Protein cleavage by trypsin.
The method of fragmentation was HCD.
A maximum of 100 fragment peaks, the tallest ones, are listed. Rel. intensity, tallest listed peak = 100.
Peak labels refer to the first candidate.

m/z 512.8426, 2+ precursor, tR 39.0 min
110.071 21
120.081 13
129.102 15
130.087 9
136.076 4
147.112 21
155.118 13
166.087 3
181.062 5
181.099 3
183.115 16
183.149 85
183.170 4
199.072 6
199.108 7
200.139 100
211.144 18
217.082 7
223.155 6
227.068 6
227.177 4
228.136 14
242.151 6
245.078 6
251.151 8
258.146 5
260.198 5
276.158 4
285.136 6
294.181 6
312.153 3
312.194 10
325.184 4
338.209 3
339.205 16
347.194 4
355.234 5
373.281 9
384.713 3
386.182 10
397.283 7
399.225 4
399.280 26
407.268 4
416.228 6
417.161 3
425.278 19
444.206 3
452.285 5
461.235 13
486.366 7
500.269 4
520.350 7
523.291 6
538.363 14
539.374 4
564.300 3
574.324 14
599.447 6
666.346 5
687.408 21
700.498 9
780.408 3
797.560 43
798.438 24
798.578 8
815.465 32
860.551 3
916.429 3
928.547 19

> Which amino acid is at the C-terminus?
Lysine (K).

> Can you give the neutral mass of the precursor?
That works out to 1023.671 Da: (m/z − 1.00728) × 2.

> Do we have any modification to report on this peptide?
No reportable modification.

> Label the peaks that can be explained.
147.11	y1
260.20	y2
373.28	y3
486.37	y4
599.45	y5
700.50	y6
797.56	y7
399.28	y7^2+
228.14	b2
325.18	b3
129.10	y1-H2O
130.09	y1-NH3
860.55	b8-H2O
200.14	a2
294.18	internal-LPT-H2O
312.19	internal-LPT
425.28	internal-LPTI
538.36	internal-PTILL

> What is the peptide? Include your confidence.
NLPTILLLK 0.99